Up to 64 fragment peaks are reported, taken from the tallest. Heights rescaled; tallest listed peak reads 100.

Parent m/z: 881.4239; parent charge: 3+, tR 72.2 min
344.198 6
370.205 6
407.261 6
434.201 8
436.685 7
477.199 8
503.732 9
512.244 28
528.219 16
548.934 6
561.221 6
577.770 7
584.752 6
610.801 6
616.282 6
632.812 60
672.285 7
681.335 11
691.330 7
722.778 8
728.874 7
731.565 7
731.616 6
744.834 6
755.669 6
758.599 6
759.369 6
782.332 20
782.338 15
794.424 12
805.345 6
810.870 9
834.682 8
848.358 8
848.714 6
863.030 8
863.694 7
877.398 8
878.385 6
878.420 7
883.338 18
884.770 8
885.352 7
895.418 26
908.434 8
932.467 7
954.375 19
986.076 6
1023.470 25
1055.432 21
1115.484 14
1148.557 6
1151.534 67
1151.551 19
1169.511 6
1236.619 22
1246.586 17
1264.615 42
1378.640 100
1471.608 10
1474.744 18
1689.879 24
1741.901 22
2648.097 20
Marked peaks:
y7: 883.34
y8 +A: 954.38
y9 +T: 1055.43
y9^2: 528.22
y10^2 +L: 584.75
y12 +PL: 1378.64
b7: 782.34
b8 +L: 895.42
b9 +Q: 1023.47
b9^2: 512.24
b10 +Q: 1151.55
b11 +L: 1264.62
b11^2: 632.81
b12^2 +P: 681.34
b13 +L: 1474.74
b14^2 +L: 794.42
b8-18: 877.40
b8-17: 878.39
b9-17^2: 503.73
b11-18: 1246.59
b13-18^2: 728.87
b16-18: 1741.90
a11: 1236.62
int. LQQ: 370.21
Putative peptide: NHDVTNTLQQLPLLTAM(+15.99)EEESSR
Probability: 90%
PTMs: oxidation on M17 | Formula: C109H180N32O42S | Calculated monoisotopic mass: 2641.2654 Da | Error: -5.9 ppm | Share of listed intensity explained: 58% | Cleavages seen: 10 of 22 | Protein match: BPI fold-containing family B member 1 (BPIFB1, Q8SPF8) | Location: 46-68 | Observed mass: 2641.250 Da | Order not fixed by the main ion series: N1-T7, M17-R23

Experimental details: The material is from Bos taurus. The study follows proteome changes across preimplantation development of bovine embryos produced in vivo in superovulated, inseminated donor cows. Pools of embryos at successive stages (8-12 cell, morula, compact morula, blastocyst in these runs) were compared by label-free spectral counting, with pairwise comparisons between consecutive stages. Sample details: strain: Holstein (donor dams); material: pooled embryos; setting: developed in vivo; time: 8-12 cell stage. The proteins underwent trypsin digestion. MS/MS acquired on timsTOF Pro.